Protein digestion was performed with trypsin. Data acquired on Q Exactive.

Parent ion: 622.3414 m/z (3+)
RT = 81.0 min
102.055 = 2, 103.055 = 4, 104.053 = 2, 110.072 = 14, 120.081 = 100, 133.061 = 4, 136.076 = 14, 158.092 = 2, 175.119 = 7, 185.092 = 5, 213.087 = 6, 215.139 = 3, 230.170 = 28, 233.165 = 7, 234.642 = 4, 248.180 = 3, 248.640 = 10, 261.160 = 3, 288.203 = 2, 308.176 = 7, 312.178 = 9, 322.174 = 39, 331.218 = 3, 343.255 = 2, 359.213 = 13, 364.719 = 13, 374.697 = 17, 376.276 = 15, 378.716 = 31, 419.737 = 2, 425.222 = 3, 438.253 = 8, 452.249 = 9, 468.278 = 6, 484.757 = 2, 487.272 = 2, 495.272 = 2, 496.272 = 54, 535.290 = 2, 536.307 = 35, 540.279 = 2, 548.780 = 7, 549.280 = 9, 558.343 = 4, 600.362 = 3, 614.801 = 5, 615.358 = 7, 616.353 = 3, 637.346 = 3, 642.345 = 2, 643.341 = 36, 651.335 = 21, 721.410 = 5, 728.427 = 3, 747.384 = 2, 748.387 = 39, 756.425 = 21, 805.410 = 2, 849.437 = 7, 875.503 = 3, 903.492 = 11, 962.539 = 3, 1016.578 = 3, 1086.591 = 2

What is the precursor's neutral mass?
Result 1864.002 Da; calc: (m/z − 1.00728) × 3.

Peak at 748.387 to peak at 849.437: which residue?
Observed 101.050, residue mass 101.048, matched to threonine (T).

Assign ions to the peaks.
immonium E at 102.055 | immonium H at 110.072 | immonium F at 120.081 | internal-PD-CO at 185.092 | internal-PD at 213.087 | internal-LT at 215.139 | tag ion at 230.170 | internal-FL-CO at 233.165 | b2²⁺ at 248.640 | internal-FL at 261.160 | b3²⁺ at 322.174 | a1 at 331.218 | b1 at 359.213 | y4²⁺ at 374.697 | y1 at 376.276 | b4²⁺ at 378.716 | y5²⁺ at 425.222 | b5²⁺ at 452.249 | a2 at 468.278 | b2 at 496.272 | y2 at 536.307 | b3 at 643.341 | y3 at 651.335 | a4 at 728.427 | y4 at 748.387 | b4 at 756.425 | y5 at 849.437 | a5 at 875.503 | b5 at 903.492 | b6 at 1016.578

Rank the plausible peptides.
(+229.16)-EHFLFLTPDC(+57.02)K(+229.16)
Confidence in the match: 0.99

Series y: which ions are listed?
y1, y2, y3, y4 and y5.